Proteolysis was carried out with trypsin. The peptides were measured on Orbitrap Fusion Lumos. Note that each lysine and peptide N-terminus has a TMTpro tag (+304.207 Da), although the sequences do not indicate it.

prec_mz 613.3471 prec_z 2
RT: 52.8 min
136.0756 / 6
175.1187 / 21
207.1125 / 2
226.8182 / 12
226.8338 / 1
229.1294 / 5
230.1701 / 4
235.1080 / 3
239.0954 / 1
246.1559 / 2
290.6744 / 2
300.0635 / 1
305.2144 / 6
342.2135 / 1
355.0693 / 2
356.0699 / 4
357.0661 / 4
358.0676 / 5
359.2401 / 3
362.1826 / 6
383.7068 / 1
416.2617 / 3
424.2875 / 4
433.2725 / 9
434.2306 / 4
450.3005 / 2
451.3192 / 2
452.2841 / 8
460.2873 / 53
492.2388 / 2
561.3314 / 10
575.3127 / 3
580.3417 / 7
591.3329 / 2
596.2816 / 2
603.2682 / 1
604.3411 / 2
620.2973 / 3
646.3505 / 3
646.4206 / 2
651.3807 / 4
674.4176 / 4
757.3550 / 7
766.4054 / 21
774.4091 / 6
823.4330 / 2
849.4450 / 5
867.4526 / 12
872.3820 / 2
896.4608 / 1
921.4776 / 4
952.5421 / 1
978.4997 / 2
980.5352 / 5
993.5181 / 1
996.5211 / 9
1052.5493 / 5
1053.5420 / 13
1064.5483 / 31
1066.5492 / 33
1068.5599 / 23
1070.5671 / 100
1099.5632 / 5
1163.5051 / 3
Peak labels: y4 460.29; b4 766.41; y1 175.12; b5 867.45; b1 452.28; b2 580.34; y7 774.41; whole tag 305.21; y2-NH3 229.13; b6 980.54; b5-H2O 849.45; a1 424.29; b3 651.38; y6 646.35; y5 575.31; y3 359.24; precursor-H2O++ 604.34; y2 246.16; a6 952.54; y3-NH3 342.21
First choice: FQADTLAR
Probability correct: 0.99
Formula: C48[13C]7H89N13[15N]2O16 | Theoretical neutral mass: 1224.6787 Da | Intensity explained: 34% | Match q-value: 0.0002 | Neutral mass: 1224.680 Da
Probably co-isolated: QQLYQDHQWMR, charge 3, m/z 612.97; its peaks: y3 492.24; b2 561.33; y4 620.30; b3 674.42; y5 757.36; y6 872.38; y8 1163.51